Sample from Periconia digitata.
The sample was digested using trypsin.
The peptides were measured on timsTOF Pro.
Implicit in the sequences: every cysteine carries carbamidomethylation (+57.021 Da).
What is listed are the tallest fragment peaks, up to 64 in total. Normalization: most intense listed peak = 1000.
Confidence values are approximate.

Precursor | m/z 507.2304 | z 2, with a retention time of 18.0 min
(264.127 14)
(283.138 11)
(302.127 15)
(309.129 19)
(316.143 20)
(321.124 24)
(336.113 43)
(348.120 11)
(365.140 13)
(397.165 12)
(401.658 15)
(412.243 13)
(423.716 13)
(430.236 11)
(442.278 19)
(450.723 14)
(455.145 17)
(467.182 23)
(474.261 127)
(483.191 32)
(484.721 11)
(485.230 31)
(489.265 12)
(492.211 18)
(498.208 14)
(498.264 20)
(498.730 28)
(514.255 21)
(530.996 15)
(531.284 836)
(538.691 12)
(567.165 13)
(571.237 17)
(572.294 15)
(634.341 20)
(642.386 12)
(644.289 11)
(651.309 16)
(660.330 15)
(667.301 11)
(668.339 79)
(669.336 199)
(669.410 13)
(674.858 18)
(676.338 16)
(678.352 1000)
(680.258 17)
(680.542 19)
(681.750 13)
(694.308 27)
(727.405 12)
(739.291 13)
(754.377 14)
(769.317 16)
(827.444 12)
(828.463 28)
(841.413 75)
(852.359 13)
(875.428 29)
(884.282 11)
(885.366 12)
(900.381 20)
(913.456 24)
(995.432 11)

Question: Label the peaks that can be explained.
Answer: 474.261 is y4 | 531.284 is y5 | 678.352 is y6 | 841.413 is y7 | 336.113 is b3 | 483.191 is b4 | 514.255 is y5-NH3 | 660.330 is y6-H2O | 498.730 is precursor-NH3++

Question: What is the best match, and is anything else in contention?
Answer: DGYFGPTTR
Certainty: 99%

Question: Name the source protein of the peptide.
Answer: Phosphatidate cytidylyltransferase (PDIGIT_LOCUS3350, A0A9W4U8H4), residues 204 to 212.